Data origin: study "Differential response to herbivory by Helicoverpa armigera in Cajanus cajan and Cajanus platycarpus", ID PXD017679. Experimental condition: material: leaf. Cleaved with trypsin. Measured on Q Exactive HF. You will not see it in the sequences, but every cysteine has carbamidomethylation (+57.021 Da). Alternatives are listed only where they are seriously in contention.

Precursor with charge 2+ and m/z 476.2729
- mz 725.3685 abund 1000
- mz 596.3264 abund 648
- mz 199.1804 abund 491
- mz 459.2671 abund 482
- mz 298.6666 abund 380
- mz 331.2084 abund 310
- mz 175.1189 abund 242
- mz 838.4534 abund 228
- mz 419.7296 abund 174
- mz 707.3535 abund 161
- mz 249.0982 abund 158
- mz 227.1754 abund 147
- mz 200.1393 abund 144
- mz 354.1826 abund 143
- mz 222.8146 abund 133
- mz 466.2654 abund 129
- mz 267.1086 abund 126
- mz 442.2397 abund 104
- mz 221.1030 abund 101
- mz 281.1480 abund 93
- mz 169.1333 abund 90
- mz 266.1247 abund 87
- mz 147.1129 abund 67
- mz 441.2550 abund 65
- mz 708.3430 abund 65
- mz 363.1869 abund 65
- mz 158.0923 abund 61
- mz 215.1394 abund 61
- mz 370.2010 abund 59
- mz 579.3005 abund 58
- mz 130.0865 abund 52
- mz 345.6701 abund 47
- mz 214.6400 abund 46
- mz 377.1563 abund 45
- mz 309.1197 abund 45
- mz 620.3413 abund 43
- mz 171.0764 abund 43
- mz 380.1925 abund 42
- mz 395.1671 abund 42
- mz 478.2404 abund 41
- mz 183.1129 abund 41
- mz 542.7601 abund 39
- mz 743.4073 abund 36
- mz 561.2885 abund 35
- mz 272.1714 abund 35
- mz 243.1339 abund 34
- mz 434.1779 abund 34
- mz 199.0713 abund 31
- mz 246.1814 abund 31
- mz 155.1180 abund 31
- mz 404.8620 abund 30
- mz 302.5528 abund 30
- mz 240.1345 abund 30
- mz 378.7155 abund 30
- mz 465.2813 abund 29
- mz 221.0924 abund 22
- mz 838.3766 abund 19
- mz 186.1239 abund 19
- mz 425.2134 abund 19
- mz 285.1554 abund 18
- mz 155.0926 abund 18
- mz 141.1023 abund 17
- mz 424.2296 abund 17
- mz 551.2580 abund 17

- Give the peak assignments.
  175.1189	y1
331.2084	y3
459.2671	y4
596.3264	y5
298.6666	y5(2+)
725.3685	y6
363.1869	y6(2+)
838.4534	y7
419.7296	y7(2+)
227.1754	b2
158.0923	y1-NH3
441.2550	y4-H2O
442.2397	y4-NH3
579.3005	y5-NH3
707.3535	y6-H2O
708.3430	y6-NH3
354.1826	y6-H2O(2+)
199.1804	a2
215.1394	LE-CO internal
243.1339	LE internal
249.0982	EH-H2O internal
266.1247	HQ internal
267.1086	EH internal
285.1554	QGV internal
377.1563	EHQ-H2O internal
380.1925	LEH internal
395.1671	EHQ internal

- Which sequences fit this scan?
  LLEHQGVR
Assignment confidence: secure

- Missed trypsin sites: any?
  No site was missed.